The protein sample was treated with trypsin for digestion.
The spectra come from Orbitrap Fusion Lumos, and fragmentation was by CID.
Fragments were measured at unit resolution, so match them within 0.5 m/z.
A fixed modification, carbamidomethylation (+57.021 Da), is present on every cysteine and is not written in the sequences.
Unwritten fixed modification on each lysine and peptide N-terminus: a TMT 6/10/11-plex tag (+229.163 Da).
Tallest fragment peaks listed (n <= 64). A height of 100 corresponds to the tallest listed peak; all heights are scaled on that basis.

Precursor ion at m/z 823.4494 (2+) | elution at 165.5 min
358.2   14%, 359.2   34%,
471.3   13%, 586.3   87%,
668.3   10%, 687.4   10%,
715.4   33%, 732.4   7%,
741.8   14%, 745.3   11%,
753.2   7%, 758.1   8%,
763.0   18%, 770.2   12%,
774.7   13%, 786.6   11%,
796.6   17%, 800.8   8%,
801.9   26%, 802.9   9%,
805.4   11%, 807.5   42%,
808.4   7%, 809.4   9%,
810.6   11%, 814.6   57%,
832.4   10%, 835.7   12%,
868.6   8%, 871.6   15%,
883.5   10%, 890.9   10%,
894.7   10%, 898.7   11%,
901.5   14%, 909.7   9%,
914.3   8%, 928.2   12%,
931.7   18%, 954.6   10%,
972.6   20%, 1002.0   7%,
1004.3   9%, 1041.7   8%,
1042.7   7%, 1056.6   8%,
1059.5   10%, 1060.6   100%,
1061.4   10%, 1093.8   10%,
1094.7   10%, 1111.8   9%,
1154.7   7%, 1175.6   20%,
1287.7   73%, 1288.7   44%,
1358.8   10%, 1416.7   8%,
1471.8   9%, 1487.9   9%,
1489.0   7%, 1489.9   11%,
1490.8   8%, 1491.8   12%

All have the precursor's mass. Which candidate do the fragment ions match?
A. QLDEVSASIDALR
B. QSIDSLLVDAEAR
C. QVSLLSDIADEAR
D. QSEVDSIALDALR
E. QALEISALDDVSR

Answer: A
The counts of b and y ions that match are 17 for A, 3 for B, 5 for C, 7 for D and 4 for E.

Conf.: 99%
Marked peaks: b1 at 358.2 | y3 at 359.2 | b2 at 471.3 | b3 at 586.3 | a4 at 687.4 | b4 at 715.4 | y7 at 745.3 | a5 at 786.6 | y8 at 832.4 | b6-H2O at 883.5 | b6 at 901.5 | y9 at 931.7 | b7-H2O at 954.6 | b7 at 972.6 | b8 at 1059.5 | y10 at 1060.6 | y10 iso1 at 1061.4 | b9-H2O at 1154.7 | y11 at 1175.6 | b10 at 1287.7 | y12 at 1288.7 | b11 at 1358.8 | b12 at 1471.8